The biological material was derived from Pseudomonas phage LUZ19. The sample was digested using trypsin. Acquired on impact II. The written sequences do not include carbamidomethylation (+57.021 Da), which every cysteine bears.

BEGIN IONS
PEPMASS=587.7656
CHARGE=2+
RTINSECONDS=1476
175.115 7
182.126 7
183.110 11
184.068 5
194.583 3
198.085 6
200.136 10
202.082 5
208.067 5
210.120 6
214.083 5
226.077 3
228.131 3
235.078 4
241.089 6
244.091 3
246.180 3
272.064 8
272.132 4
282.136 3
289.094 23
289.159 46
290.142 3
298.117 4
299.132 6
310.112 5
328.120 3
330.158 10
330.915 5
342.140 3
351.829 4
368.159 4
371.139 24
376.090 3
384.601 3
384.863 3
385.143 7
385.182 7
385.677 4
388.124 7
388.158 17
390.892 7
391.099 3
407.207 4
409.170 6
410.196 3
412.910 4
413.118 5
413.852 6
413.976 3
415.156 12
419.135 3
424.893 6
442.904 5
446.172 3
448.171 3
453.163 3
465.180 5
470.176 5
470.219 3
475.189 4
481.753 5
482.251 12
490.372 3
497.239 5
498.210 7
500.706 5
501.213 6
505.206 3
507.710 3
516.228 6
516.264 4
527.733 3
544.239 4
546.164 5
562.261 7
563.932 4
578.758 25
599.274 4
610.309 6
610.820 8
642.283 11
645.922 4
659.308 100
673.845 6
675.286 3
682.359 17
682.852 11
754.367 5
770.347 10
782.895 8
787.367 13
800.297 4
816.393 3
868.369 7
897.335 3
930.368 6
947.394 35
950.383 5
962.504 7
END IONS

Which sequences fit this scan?
QVCQPGTDNR (99%)

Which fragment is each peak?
{"200.136": "a2", "210.120": "b2-H2O", "228.131": "b2", "272.132": "y2-NH3", "289.094": "internal CQ", "289.159": "y2", "330.158": "y6 2+", "371.139": "b3-NH3", "385.182": "y7-H2O 2+", "385.677": "y7-NH3 2+", "388.158": "b3", "498.210": "b4-H2O", "516.228": "b4", "544.239": "y5-H2O", "562.261": "y5", "578.758": "parent-H2O 2+", "642.283": "y6-NH3", "659.308": "y6", "770.347": "y7-NH3", "787.367": "y7", "868.369": "b8-H2O", "930.368": "y8-NH3", "947.394": "y8"}